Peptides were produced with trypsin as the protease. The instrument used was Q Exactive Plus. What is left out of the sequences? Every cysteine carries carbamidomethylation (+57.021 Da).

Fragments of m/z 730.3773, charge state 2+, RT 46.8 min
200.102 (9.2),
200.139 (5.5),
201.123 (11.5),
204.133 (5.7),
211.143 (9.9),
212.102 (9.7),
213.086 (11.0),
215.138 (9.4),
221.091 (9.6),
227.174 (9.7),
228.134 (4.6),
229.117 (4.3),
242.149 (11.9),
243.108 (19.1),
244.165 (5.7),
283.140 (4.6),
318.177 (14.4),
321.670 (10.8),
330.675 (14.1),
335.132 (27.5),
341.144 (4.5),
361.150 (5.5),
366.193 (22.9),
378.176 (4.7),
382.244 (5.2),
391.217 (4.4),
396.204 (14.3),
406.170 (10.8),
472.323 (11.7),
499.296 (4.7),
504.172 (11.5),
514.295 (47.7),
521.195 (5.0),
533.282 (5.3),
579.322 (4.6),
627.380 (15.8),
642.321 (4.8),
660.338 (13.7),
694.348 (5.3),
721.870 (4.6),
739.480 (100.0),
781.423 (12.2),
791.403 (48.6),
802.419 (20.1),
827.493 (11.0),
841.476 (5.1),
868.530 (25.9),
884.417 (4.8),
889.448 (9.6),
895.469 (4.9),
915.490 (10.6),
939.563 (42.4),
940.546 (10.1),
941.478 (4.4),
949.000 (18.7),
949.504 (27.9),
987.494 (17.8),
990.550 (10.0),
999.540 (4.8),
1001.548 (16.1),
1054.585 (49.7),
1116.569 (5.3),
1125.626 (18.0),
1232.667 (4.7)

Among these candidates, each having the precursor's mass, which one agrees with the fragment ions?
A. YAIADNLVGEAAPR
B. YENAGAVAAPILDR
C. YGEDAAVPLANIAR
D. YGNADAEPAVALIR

Which one? D, YGNADAEPAVALIR.

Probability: 90%
Fragment assignments:
221.091	b2
242.149	int. AVA
243.108	int. GNA
335.132	b3
378.176	a4
406.170	b4
472.323	y4
504.172	b5-NH3
521.195	b5
721.870	p-NH3++
739.480	y7
868.530	y8
939.563	y9
1054.585	y10
1125.626	y11